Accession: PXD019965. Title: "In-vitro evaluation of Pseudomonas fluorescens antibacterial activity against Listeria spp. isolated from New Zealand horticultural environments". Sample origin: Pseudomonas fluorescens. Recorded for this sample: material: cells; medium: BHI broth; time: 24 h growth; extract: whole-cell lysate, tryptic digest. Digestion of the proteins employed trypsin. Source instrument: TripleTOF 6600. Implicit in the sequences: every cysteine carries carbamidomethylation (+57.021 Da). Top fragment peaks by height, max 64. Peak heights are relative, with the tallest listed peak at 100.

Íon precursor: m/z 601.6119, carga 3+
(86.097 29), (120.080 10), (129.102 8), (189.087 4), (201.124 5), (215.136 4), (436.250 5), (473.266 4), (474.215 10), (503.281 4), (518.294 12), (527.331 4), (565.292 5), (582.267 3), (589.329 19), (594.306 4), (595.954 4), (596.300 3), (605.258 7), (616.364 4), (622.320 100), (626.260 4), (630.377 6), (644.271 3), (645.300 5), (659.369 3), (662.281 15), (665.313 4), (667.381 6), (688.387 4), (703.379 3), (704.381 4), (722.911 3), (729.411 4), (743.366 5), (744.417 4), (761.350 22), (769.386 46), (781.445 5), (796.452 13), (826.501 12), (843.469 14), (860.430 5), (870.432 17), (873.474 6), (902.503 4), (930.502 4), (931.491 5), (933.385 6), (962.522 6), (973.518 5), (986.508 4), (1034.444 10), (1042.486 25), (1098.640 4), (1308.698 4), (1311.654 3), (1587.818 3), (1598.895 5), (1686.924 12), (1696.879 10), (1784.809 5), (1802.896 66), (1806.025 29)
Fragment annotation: 436.250 y4, 565.292 y5, 622.320 y6, 769.386 y7, 870.432 y8, 1042.486 y10, 665.313 y13++, 189.087 b2, 474.215 b5, 605.258 b6, 662.281 b7, 761.350 b8, 933.385 b10, 1034.444 b11, 129.102 y1-H2O, 201.124 y2-NH3, 644.271 b7-H2O, 120.080 imm. F
Potential peptides:
  STGEVMGVGDTFGEAFAK | 0.99
Elemental formula: C78H119N19O28S
Calculated monoisotopic mass: 1801.8193 Da
Precursor error: -3.0 ppm
Explained intensity: 45%
Source protein: Carbamoyl phosphate synthase large chain (carB, A0A4Y9TH57)
Observed mass: 1801.814 Da